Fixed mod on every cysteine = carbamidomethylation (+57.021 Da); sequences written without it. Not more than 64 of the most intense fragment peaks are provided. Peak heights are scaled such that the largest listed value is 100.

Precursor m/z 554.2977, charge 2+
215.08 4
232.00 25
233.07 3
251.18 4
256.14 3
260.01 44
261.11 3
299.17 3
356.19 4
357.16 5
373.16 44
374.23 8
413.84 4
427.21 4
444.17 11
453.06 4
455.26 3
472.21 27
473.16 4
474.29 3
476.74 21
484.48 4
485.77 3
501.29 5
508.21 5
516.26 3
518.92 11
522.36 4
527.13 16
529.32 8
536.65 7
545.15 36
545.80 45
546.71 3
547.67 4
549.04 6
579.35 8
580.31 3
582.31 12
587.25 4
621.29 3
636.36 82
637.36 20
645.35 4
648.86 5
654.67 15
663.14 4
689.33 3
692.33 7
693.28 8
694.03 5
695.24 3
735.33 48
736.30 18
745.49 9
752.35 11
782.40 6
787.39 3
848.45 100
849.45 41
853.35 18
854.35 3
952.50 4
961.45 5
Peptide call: CVLVGGFDIK
Match confidence: confident
Molecular formula: C50H82N12O14S
Theoretical neutral mass: 1106.5794 Da
Intensity explained: 64%
Precursor neutral mass: 1106.581 Da
Fragment ions: y8 at 848.45 | y6 at 636.36 | y7 at 735.33 | b2 or y2 at 260.01 | b3 at 373.16 | y8 13C at 849.45 | precursor-H2O++ at 545.15 | b4 at 472.21 | a2 at 232.00 | y6 13C at 637.36 | y7 13C at 736.30 | a4 at 444.17 | y5 at 579.35 | b5 at 529.32 | b3 13C at 374.23 | b9 at 961.45 | y3-H2O at 357.16 | y4 at 522.36 | b4 13C at 473.16 | y5 13C at 580.31

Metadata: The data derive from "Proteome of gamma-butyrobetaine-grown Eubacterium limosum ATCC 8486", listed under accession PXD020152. The material is from Eubacterium limosum. Proteins were cut into peptides with trypsin. The instrument in this experiment was Orbitrap Fusion. MS2 resolution: low (0.5 m/z tolerance).